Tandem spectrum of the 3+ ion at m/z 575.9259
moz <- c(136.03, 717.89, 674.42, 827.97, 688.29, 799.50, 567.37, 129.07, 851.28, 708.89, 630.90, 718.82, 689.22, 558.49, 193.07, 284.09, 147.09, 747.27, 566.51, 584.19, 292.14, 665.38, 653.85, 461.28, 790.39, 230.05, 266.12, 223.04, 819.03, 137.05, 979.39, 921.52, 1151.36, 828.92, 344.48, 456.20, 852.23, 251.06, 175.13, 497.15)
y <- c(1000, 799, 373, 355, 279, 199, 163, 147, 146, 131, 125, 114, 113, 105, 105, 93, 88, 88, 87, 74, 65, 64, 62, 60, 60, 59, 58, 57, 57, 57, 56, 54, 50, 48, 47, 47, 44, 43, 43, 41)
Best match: AGYSSGSHQYPSGYHK [confident, 99%]
Theoretical neutral mass: 1724.7543 Da
Precursor mass error: +0.9 ppm
Matched intensity: 78%
Cleavages seen: 11 of 15
Taxon: Mus musculus
Precursor neutral mass: 1724.756 Da
Peak assignments: 147.09 [y1], 284.09 [y2], 688.29 [y6], 851.28 [y7], 979.39 [y8], 558.49 [y9^2], 630.90 [y11^2], 674.42 [y12^2], 717.89 [y13^2], 799.50 [y14^2], 827.97 [y15^2], 129.07 [b2], 292.14 [b3], 747.27 [b8], 266.12 [y2-18], 665.38 [y12-18^2], 708.89 [y13-18^2], 819.03 [y15-18^2], 136.03 [Y immonium], 689.22 [y6+i], 852.23 [y7+i]

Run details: The proteins had been digested by trypsin. Fragmentation by HCD; spectra measured on Orbitrap Fusion. Fragments were measured at unit resolution, so match them within 0.5 m/z.